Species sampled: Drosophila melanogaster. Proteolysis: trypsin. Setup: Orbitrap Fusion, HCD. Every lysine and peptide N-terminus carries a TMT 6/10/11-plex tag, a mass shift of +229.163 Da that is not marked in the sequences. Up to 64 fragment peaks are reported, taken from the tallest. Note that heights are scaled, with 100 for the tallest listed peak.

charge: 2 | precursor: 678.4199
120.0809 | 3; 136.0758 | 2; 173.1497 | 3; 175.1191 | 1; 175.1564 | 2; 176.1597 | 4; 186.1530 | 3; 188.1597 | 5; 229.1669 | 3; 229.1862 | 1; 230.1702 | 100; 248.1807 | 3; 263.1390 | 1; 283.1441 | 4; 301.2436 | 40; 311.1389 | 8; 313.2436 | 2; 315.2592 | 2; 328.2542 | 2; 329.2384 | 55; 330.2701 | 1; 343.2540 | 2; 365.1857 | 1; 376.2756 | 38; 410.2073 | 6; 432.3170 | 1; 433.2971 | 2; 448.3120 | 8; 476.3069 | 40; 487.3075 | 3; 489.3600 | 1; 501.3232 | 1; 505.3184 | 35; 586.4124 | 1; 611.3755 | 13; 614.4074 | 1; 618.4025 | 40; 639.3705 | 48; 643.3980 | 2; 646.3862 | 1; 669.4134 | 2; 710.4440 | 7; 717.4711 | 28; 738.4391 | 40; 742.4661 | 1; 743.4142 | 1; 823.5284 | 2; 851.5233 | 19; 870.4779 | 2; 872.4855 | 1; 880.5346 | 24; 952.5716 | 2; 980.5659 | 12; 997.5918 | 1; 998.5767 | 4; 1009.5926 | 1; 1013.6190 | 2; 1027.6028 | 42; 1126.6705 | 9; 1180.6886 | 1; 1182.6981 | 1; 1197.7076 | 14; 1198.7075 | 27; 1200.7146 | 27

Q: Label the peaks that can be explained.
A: F immonium 120.0809, Y immonium 136.0758, intact tag 230.1702, int(YV) 263.1390, int(FY-CO) 283.1441, a1 301.2436, int(FY) 311.1389, b1 329.2384, y1 376.2756, int(FYV) 410.2073, a2 448.3120, b2 476.3069, y2-H2O 487.3075, y2 505.3184, a3 611.3755, y3 618.4025, b3 639.3705, p-H2O++ 669.4134, a4 710.4440, y4 717.4711, b4 738.4391, a5 823.5284, b5 851.5233, y5 880.5346, a6 952.5716, b6 980.5659, y6-H2O 1009.5926, y6 1027.6028

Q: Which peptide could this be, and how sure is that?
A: VFYVIEK
Confidence: high, 99%

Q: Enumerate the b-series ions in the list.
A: b1, b2, b3, b4, b5 and b6.